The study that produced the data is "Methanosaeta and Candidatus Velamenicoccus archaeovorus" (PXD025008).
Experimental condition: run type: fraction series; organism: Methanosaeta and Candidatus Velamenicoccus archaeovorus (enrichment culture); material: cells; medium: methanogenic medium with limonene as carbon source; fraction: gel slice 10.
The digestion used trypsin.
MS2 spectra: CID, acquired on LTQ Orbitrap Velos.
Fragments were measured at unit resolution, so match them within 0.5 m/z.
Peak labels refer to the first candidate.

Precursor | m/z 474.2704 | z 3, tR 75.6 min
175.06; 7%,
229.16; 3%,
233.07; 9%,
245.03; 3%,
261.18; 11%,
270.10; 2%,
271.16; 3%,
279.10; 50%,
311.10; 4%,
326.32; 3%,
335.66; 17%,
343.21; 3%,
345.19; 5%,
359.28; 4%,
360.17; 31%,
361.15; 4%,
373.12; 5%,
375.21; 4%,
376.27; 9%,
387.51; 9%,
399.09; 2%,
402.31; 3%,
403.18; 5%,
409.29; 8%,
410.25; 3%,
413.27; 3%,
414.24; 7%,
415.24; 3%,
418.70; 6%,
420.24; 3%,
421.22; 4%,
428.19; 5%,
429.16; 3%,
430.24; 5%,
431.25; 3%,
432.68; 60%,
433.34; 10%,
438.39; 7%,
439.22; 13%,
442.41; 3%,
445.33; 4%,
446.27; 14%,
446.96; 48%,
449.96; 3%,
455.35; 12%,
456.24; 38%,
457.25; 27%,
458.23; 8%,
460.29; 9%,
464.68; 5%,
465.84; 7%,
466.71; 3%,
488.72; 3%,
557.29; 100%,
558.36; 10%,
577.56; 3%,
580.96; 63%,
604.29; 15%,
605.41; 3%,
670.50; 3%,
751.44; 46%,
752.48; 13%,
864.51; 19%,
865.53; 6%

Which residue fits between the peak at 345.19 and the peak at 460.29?
The residue mass of aspartate (D) is 115.03, which matches the gap of 115.10.

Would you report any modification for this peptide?
No.

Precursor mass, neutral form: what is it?
Applying (m/z − 1.00728) × 3 yields 1419.789 Da.

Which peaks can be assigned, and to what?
{"175.06": "y1", "261.18": "b2", "271.16": "y2-NH3", "279.10": "y5 2+", "335.66": "y6 2+", "345.19": "y3", "376.27": "b6 2+", "409.29": "y7 2+", "432.68": "b7 2+", "460.29": "y4", "557.29": "y5", "558.36": "y5 isotope", "580.96": "y10 2+", "604.29": "b5", "605.41": "b5 isotope", "670.50": "y6", "751.44": "b6", "752.48": "b6 isotope", "864.51": "b7", "865.53": "b7 isotope"}

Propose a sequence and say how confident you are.
FLPFVFLPDGIR [98%]

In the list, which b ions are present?
b2, b5, b6 and b7.

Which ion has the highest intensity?
The peak at m/z 557.29 is assigned to y5, which represents the last 5 residues (PDGIR), charge 1+.

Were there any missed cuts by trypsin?
None.

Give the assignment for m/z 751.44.
The ion observed at m/z 751.44 is b6. It represents the first 6 residues (FLPFVF), charge 1+.